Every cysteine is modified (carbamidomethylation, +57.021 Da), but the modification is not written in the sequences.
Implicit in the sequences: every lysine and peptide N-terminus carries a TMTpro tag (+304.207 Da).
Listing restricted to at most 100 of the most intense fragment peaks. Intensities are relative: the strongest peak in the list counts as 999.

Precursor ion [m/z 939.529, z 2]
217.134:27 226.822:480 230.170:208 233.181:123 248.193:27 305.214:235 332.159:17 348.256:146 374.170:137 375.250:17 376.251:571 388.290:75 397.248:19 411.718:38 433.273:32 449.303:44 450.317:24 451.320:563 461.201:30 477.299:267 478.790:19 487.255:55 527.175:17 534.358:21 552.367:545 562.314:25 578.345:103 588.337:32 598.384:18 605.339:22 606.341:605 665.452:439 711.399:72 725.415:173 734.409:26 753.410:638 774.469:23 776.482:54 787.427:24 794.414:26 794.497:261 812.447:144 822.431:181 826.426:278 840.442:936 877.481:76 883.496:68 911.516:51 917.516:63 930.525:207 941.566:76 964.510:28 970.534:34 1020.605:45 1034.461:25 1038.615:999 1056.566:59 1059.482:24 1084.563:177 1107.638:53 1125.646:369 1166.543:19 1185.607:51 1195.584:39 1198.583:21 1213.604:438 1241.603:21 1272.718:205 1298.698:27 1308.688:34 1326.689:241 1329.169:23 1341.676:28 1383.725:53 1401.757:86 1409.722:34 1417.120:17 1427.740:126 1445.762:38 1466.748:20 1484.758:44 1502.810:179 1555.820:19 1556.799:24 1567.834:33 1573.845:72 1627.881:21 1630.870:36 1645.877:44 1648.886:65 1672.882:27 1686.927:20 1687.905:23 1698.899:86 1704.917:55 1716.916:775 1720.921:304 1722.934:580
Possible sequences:
#1 ATEFSPFELTK (very high)
Modifications: only the fixed ones | Matched intensity: 68% | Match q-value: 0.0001 | Observed mass: 1877.043 Da | Residues whose order the peaks leave open: none
Assignments: y1 = 451.320, y2 = 552.367, y3 = 665.452, y4 = 794.497, y5 = 941.566, y6 = 1038.615, y7 = 1125.646, y8 = 1272.718, y9 = 1401.757, y10 = 1502.810, b1 = 376.251, b2 = 477.299, b3 = 606.341, b4 = 753.410, b5 = 840.442, b7 = 1084.563, b8 = 1213.604, b9 = 1326.689, b10 = 1427.740, y2-H2O = 534.358, y4-H2O = 776.482, y6-H2O = 1020.605, y7-H2O = 1107.638, b3-H2O = 588.337, b5-H2O = 822.431, b9-H2O = 1308.688, b10-H2O = 1409.722, a1 = 348.256, a2 = 449.303, a3 = 578.345, a4 = 725.415, a5 = 812.447, a7 = 1056.566, a8 = 1185.607, a9 = 1298.698, p-H2O++ = 930.525, FSP internal = 332.159, PFE internal = 374.170, EFSP internal = 461.201, PFEL internal = 487.255, cleaved tag = 305.214

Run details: The digesting enzyme was trypsin. Instrument of acquisition: Orbitrap Fusion Lumos.